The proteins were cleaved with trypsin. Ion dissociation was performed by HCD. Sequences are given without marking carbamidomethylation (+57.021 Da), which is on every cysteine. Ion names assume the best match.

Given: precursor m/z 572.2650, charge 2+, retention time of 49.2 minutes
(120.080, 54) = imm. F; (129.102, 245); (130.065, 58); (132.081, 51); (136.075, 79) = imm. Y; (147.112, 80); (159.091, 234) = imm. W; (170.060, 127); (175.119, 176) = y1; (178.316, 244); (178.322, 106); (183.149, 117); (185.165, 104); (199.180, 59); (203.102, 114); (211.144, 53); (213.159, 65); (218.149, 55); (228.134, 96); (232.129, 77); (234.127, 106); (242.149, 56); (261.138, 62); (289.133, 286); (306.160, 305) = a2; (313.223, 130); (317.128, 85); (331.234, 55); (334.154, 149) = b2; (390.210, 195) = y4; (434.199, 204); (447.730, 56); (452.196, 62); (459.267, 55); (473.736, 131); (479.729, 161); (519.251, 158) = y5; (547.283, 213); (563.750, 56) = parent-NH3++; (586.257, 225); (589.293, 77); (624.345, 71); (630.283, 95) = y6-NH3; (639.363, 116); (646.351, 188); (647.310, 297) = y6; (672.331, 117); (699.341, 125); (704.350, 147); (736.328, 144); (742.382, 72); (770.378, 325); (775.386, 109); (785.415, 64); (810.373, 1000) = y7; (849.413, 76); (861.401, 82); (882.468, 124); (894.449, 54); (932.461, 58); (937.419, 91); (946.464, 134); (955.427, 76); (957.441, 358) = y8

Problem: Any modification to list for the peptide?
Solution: No modifications to list.

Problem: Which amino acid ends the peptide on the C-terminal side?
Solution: Arginine (R)

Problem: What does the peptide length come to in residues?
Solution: Length: 9 residues.

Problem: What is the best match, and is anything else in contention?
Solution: WFYQEGASR (very high, 99%)

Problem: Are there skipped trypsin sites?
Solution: Zero.

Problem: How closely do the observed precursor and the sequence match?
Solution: The calculated m/z comes out at 572.2645, for an error of +0.8 ppm.